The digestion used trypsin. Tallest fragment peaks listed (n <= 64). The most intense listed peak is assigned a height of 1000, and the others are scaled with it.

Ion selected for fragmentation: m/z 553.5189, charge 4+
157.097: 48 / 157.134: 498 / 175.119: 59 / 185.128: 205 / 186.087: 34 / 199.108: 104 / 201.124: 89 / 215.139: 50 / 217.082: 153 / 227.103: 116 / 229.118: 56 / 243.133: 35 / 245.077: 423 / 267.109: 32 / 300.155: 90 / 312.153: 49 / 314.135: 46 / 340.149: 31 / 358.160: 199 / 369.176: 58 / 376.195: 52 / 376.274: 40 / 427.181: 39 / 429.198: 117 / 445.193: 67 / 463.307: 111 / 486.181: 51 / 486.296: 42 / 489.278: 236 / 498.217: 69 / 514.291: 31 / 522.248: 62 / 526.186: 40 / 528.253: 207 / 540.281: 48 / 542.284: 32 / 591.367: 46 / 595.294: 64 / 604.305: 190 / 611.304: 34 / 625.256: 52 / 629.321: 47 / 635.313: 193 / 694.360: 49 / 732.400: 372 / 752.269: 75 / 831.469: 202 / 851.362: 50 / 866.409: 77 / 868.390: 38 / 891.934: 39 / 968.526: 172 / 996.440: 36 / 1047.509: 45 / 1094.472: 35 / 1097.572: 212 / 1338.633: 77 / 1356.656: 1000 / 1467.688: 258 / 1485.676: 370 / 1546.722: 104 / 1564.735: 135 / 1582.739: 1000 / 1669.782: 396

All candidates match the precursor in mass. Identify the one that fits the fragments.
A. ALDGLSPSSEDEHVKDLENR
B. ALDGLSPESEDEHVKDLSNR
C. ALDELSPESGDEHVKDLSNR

It is C, ALDELSPESGDEHVKDLSNR.

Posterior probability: 99%
Labelled peaks: 157.134 = a2; 175.119 = y1; 185.128 = b2; 199.108 = int(PE-CO); 201.124 = int(LS); 215.139 = int(EL-CO); 217.082 = int(ES); 227.103 = int(PE); 229.118 = int(LD); 243.133 = int(EL); 245.077 = int(DE); 267.109 = int(EH); 300.155 = b3; 314.135 = int(SPE); 340.149 = int(LDE-H2O); 358.160 = int(LDE); 376.195 = y3; 429.198 = b4; 445.193 = int(DELS); 486.181 = int(PESGD); 489.278 = y4; 528.253 = y14(3+); 540.281 = y9-H2O(2+); 542.284 = b5; 604.305 = y5; 611.304 = b6-H2O; 629.321 = b6; 635.313 = y11(2+); 732.400 = y6; 831.469 = y7; 891.934 = y16(2+); 968.526 = y8; 1097.572 = y9; 1338.633 = y12-H2O; 1356.656 = y12; 1467.688 = y13-H2O; 1564.735 = y14-H2O; 1582.739 = y14; 1669.782 = y15